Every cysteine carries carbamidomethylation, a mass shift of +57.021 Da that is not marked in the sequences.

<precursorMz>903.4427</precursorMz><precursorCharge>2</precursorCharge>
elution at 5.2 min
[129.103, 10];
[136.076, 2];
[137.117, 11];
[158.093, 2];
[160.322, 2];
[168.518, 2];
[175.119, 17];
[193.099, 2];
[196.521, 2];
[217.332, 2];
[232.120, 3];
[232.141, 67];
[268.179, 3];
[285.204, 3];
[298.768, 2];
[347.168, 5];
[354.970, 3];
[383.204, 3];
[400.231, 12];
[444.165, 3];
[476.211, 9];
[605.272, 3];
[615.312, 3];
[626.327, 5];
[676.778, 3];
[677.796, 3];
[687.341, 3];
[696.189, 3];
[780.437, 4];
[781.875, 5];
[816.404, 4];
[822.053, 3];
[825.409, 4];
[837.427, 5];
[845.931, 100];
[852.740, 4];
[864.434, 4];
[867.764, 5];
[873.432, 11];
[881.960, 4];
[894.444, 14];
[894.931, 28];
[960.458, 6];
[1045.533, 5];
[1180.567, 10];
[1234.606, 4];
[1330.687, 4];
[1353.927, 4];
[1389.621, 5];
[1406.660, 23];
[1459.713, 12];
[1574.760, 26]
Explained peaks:
175.119	y1 +R
232.141	y2 +G
347.168	y3 +D
476.211	y4 +E
1180.567	y10
1406.660	y12 +PE
781.875	y13(2+) +R
845.931	y14(2+) +K
400.231	b3 +DKR
626.327	b5 +PE
960.458	b8 +GYN
1330.687	b11 +LKE
1459.713	b12 +E
1574.760	b13 +D
158.093	y1-17
1389.621	y12-17
837.427	y14-17(2+)
383.204	b3-17
894.444	parent-18(2+)
894.931	parent-17(2+)
285.204	internal KR
136.076	imm Y
Best candidate: DKRPEGYNLKEEDGR
Estimated probability: 99%
Other candidates: none
Precursor mass error: +0.3 ppm
Share of listed intensity explained: 75%
From protein: Serine/threonine-protein phosphatase 2A 55 kDa regulatory subunit B alpha isoform (PPP2R2A, P63151)
Measured neutral mass: 1804.871 Da

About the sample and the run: The sample material stems from Homo sapiens. Conditions of this sample: material: cultured colon cancer cells; method: Q Exactive LC-MS/MS. Proteolysis: trypsin. Ions fragmented via HCD.